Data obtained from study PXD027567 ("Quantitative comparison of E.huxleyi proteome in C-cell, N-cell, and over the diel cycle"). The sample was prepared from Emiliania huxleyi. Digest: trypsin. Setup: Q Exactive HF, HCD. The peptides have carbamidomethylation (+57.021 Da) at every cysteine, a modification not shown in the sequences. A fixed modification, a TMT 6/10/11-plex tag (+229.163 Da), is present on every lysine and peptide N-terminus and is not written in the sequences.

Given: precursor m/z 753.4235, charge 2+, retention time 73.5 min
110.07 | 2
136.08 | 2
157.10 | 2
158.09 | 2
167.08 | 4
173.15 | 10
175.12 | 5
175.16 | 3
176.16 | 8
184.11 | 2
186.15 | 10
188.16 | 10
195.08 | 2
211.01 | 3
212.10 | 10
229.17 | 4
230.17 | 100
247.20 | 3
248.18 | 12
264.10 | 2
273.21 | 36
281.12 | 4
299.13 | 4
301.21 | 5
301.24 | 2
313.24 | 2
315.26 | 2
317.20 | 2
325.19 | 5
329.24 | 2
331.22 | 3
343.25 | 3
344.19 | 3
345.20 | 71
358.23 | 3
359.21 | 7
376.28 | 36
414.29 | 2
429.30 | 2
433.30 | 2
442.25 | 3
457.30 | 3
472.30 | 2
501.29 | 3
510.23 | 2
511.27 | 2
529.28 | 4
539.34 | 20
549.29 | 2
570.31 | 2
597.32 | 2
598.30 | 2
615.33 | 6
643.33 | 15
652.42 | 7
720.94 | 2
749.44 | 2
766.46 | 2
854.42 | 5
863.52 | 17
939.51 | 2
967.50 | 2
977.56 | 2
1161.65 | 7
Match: DPSNPNLYK
How sure: very strong, 99%
Modifications: only the fixed ones | Molecular formula: C62[13C]8H110N14[15N]2O20 | Precursor error: +2.2 ppm | Share of listed intensity explained: 67% | Protein: Cullin family profile domain-containing protein (EMIHUDRAFT_443003, R1DW98) | Observed mass: 1504.832 Da | Order taken from the database: none
Annotated peaks:
110.07 | 2 unknown
136.08 | 2 immonium Y
157.10 | 2 unknown
158.09 | 2 unknown
167.08 | 4 unknown
173.15 | 10 unknown
175.12 | 5 unknown
175.16 | 3 unknown
176.16 | 8 unknown
184.11 | 2 int NP-CO
186.15 | 10 unknown
188.16 | 10 unknown
195.08 | 2 unknown
211.01 | 3 unknown
212.10 | 10 int NP
229.17 | 4 unknown
230.17 | 100 tag ion
247.20 | 3 unknown
248.18 | 12 unknown
264.10 | 2 unknown
273.21 | 36 unknown
281.12 | 4 int PSN-H2O
299.13 | 4 int PSN
301.21 | 5 unknown
301.24 | 2 unknown
313.24 | 2 unknown
315.26 | 2 unknown
317.20 | 2 a1
325.19 | 5 int PNL
329.24 | 2 unknown
331.22 | 3 unknown
343.25 | 3 unknown
344.19 | 3 unknown
345.20 | 71 b1
358.23 | 3 unknown
359.21 | 7 unknown
376.28 | 36 y1
414.29 | 2 unknown
429.30 | 2 unknown
433.30 | 2 unknown
442.25 | 3 b2
457.30 | 3 unknown
472.30 | 2 unknown
501.29 | 3 a3
510.23 | 2 int PSNPN
511.27 | 2 b3-H2O
529.28 | 4 b3
539.34 | 20 y2
549.29 | 2 unknown
570.31 | 2 unknown
597.32 | 2 unknown
598.30 | 2 unknown
615.33 | 6 a4
643.33 | 15 b4
652.42 | 7 y3
720.94 | 2 unknown
749.44 | 2 y4-NH3
766.46 | 2 y4
854.42 | 5 b6
863.52 | 17 y5
939.51 | 2 a7
967.50 | 2 b7
977.56 | 2 y6
1161.65 | 7 y8